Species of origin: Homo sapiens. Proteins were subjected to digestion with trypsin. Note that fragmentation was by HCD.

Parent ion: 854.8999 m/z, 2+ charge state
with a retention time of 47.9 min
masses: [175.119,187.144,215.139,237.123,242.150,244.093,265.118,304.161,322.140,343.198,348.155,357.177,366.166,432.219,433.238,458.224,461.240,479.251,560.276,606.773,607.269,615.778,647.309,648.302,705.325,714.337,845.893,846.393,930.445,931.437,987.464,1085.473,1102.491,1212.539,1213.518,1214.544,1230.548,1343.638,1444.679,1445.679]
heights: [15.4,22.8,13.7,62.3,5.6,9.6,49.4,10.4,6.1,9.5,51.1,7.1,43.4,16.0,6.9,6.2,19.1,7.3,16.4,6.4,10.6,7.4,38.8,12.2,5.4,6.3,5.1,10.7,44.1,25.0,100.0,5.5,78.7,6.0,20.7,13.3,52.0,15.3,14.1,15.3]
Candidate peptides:
  TYTLQDGPWSQQER (confidence 0.99)
Precursor mass error: -0.0 ppm; Explained intensity: 92%; Source protein: ATP-binding cassette sub-family C member 11 (ABCC11, Q96J66); Location: 35-48; Species: Homo sapiens; Precursor neutral mass: 1707.785 Da
Peak identities: [(175.119, "y1"), (304.161, "y2"), (432.219, "y3"), (560.276, "y4"), (647.309, "y5"), (930.445, "y7"), (987.464, "y8"), (1102.491, "y9"), (1230.548, "y10"), (615.778, "y10(2+)"), (1343.638, "y11"), (1444.679, "y12"), (265.118, "b2"), (366.166, "b3"), (479.251, "b4"), (1085.473, "y9-NH3"), (1212.539, "y10-H2O"), (1213.518, "y10-NH3"), (606.773, "y10-H2O(2+)"), (607.269, "y10-NH3(2+)"), (714.337, "y12-NH3(2+)"), (348.155, "b3-H2O"), (461.240, "b4-H2O"), (237.123, "a2"), (845.893, "prec-H2O(2+)"), (846.393, "prec-NH3(2+)"), (187.144, "TL-CO internal"), (215.139, "TL internal"), (242.150, "LQ internal"), (244.093, "QD internal"), (343.198, "TLQ internal"), (357.177, "LQD internal"), (458.224, "TLQD internal"), (1445.679, "y12 iso1")]